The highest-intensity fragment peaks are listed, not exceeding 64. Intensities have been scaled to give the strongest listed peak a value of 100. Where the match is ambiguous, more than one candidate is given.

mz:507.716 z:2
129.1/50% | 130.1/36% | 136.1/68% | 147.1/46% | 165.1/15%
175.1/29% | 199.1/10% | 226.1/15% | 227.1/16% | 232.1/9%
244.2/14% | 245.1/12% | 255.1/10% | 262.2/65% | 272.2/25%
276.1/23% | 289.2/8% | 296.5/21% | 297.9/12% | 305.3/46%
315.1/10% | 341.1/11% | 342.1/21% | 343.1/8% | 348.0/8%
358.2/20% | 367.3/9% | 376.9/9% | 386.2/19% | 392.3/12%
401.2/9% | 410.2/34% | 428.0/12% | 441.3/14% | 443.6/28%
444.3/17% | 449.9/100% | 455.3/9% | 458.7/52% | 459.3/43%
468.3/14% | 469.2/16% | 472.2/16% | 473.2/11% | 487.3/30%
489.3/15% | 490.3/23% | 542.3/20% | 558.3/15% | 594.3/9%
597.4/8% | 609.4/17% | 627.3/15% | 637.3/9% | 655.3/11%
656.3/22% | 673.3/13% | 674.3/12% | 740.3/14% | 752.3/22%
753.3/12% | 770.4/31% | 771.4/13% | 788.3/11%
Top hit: RDNS[Phospho]SIDK (0.75); or RDNSS[Phospho]IDK (0.25)
Same sequence; the site is what is uncertain.
From protein: cAMP-regulated phosphoprotein 21 (Arpp21, Q9DCB4); Position in protein: 253-260; Observed mass: 1013.417 Da
Fragment ions under the best match:
129.1/50% (a_1) | 130.1/36% (?) | 136.1/68% (?) | 147.1/46% (y_1) | 165.1/15% (?)
175.1/29% (?) | 199.1/10% (?) | 226.1/15% (?) | 227.1/16% (?) | 232.1/9% (?)
244.2/14% (a_2 or y_2-H2O) | 245.1/12% (?) | 255.1/10% (b_2-NH3) | 262.2/65% (y_2) | 272.2/25% (b_2)
276.1/23% (?) | 289.2/8% (?) | 296.5/21% (?) | 297.9/12% (?) | 305.3/46% (?)
315.1/10% (?) | 341.1/11% (?) | 342.1/21% (?) | 343.1/8% (?) | 348.0/8% (?)
358.2/20% (a_3 or y_3-NH3) | 367.3/9% (?) | 376.9/9% (?) | 386.2/19% (b_3) | 392.3/12% (?)
401.2/9% (?) | 410.2/34% (?) | 428.0/12% (?) | 441.3/14% (?) | 443.6/28% (?)
444.3/17% (?) | 449.9/100% (?) | 455.3/9% (b_4-H3PO4) | 458.7/52% (precursor-H3PO4²⁺) | 459.3/43% (?)
468.3/14% (?) | 469.2/16% (?) | 472.2/16% (?) | 473.2/11% (?) | 487.3/30% (?)
489.3/15% (?) | 490.3/23% (?) | 542.3/20% (b_5-H3PO4) | 558.3/15% (?) | 594.3/9% (?)
597.4/8% (?) | 609.4/17% (?) | 627.3/15% (?) | 637.3/9% (?) | 655.3/11% (b_6-H3PO4)
656.3/22% (?) | 673.3/13% (?) | 674.3/12% (?) | 740.3/14% (?) | 752.3/22% (?)
753.3/12% (?) | 770.4/31% (b_7-H3PO4) | 771.4/13% (b_7-H3PO4 13C) | 788.3/11% (?)

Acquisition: Species: Mus musculus. Source instrument: Orbitrap Fusion Lumos. The fragment scans are low resolution (about ±0.5 m/z).